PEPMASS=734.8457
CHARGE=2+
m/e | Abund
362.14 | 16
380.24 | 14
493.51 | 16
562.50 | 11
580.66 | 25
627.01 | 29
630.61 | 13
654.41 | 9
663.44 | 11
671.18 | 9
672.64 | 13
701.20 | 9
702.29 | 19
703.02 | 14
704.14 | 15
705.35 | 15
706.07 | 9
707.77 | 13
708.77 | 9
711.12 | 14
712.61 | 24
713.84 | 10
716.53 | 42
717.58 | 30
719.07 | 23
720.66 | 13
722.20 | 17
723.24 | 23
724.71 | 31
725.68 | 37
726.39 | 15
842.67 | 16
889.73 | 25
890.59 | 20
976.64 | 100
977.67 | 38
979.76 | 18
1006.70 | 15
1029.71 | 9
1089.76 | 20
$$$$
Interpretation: DTYISN[+0.9840]GDDAVAVK - 40%
Precursor neutral mass: 1467.677 Da
Fragment assignments: b3 380.24, b4 493.51, b5-H2O 562.50, b5 580.66, y12²⁺ 627.01, y7 717.58, parent-H2O²⁺ 725.68, y9 889.73, y10 976.64, y10 iso1 977.67, y11 1089.76

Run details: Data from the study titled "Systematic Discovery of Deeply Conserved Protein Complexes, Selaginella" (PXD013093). Sampled organism(s): Selaginella moellendorffii. Conditions of this sample: run type: fraction series; material: green tissue; extract: native protein extract, size exclusion chromatography; fraction: SEC fraction 30. Enzyme: trypsin. The experiment used Orbitrap Fusion Lumos as its mass spectrometer. Fragment masses are of low resolution, good to about 0.5 m/z.